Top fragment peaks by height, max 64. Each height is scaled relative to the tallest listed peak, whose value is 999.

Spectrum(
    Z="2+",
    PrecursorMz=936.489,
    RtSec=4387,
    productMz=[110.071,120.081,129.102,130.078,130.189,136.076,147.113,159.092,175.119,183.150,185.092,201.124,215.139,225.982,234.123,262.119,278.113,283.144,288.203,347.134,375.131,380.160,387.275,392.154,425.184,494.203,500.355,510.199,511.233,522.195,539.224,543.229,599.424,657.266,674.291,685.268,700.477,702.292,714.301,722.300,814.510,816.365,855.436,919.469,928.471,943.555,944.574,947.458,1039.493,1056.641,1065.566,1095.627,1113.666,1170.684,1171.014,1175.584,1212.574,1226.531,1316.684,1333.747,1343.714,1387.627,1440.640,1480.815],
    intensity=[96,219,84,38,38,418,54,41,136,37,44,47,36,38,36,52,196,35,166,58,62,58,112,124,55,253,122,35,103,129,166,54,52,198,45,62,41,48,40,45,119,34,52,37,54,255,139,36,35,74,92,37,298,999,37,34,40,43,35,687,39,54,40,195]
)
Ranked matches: {"GGYNFYGGLENTVLVLR": "99%"}
Mods: none; Elemental formula: C86H130N22O25; Bond coverage: 14 of 16
Identified fragments:
| m/z | ion |
|---|---|
| 120.08 | imm F |
| 136.08 | imm Y |
| 175.12 | y1 |
| 201.12 | TV internal |
| 234.12 | NF-CO internal |
| 262.12 | NF internal |
| 278.11 | b3 |
| 288.20 | y2 |
| 375.13 | b4-NH3 |
| 387.28 | y3 |
| 392.15 | b4 |
| 425.18 | YNF internal |
| 500.36 | y4 |
| 511.23 | a5 |
| 522.20 | b5-NH3 |
| 539.22 | b5 |
| 599.42 | y5 |
| 674.29 | a6 |
| 685.27 | b6-NH3 |
| 700.48 | y6 |
| 702.29 | b6 |
| 814.51 | y7 |
| 943.56 | y8 |
| 1056.64 | y9 |
| 1113.67 | y10 |
| 1170.68 | y11 |
| 1333.75 | y12 |
| 1480.82 | y13 |

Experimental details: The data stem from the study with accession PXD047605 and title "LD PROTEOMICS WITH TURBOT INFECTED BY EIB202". Taxon: Scophthalmus maximus. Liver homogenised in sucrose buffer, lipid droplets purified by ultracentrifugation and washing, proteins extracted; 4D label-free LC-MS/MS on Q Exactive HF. Recorded for this sample: material: liver lipid droplets; time: 48 hours post-injection; treatment: PBS injection (control). Digestion was done with trypsin. Precursors were fragmented using HCD; instrument: Q Exactive HF.